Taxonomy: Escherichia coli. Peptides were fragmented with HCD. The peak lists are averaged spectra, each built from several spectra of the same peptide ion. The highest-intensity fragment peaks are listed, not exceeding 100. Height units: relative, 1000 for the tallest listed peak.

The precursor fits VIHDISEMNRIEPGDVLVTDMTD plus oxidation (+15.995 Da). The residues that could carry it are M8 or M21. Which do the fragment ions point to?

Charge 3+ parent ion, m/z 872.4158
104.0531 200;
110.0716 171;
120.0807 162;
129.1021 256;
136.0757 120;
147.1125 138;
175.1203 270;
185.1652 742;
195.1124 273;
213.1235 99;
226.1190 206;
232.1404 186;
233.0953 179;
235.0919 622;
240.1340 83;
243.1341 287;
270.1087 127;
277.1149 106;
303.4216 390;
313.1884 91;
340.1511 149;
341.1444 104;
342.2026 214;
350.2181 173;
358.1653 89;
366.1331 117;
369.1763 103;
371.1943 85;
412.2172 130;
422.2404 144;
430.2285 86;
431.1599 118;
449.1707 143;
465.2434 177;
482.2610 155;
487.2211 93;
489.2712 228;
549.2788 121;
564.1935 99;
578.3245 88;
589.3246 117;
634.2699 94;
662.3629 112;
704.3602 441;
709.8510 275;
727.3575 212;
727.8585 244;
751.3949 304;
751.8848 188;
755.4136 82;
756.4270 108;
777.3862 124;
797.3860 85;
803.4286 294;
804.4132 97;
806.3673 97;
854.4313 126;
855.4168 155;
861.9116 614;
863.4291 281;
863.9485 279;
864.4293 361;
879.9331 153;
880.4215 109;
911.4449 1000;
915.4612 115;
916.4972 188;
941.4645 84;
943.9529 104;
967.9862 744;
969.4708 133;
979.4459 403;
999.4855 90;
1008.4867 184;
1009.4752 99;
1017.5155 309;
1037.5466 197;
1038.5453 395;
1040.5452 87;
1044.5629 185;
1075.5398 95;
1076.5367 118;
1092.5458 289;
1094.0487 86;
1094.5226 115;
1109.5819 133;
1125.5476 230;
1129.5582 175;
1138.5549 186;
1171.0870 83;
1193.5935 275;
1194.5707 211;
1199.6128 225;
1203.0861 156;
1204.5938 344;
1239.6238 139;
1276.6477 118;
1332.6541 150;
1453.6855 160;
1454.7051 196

The peptide is VIHDISEM[Oxidation]NRIEPGDVLVTDMTD; the site is M8. b15(2+) at 861.9116, b17(2+) at 967.9862 and b18(2+) at 1017.5155 can be explained by M8 but not by M21.

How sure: confident
Annotation: 104.0531 is immonium M, 110.0716 is immonium H, 185.1652 is a2, 235.0919 is y2, 270.1087 is internal-PGD, 350.2181 is b3, 366.1331 is y3, 369.1763 is internal-PGDV, 449.1707 is internal-TDMT, 465.2434 is b4, 482.2610 is internal-PGDVL, 564.1935 is y5-18, 578.3245 is b5, 727.3575 is b12(2+), 727.8585 is b12(2+) 13C, 861.9116 is b15(2+), 911.4449 is b16(2+), 967.9862 is b17(2+), 1017.5155 is b18(2+), 1125.5476 is b20(2+), 1193.5935 is b10-18, 1194.5707 is b10-17, 1453.6855 is b12, 1454.7051 is b12 13C